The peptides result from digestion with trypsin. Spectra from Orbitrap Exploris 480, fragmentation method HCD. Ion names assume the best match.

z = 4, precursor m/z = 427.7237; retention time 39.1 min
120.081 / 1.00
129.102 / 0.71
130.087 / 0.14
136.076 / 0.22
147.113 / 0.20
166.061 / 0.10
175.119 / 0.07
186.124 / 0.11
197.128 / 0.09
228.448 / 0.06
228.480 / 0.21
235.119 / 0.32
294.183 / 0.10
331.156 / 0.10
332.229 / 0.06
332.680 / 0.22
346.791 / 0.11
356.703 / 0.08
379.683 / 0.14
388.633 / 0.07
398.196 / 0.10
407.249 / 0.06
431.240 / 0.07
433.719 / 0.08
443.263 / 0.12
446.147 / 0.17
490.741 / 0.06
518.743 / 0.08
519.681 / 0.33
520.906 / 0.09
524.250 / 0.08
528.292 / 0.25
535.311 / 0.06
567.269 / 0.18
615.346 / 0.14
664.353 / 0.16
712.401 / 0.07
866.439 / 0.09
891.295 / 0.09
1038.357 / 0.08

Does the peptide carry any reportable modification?
No modification to report.

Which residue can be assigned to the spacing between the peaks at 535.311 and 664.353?
The separation is 129.042, consistent with glutamate (E) at residue mass 129.043.

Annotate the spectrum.
147.113 is y1+ +K, 294.183 is y2+ +F, 431.240 is y3+ +H, 528.292 is y4+ +P, 407.249 is b3+ +RHL, 535.311 is b4+ +Q, 664.353 is b5+ +E, 332.680 is b5++, 398.196 is b6++ +M, 866.439 is b7+ +A, 433.719 is b7++, 490.741 is b8++ +N, 129.102 is y1-H2O+, 130.087 is y1-NH3+, 235.119 is internal PH, 120.081 is imm. F

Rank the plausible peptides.
RHLQEMANSLPHFK [0.99]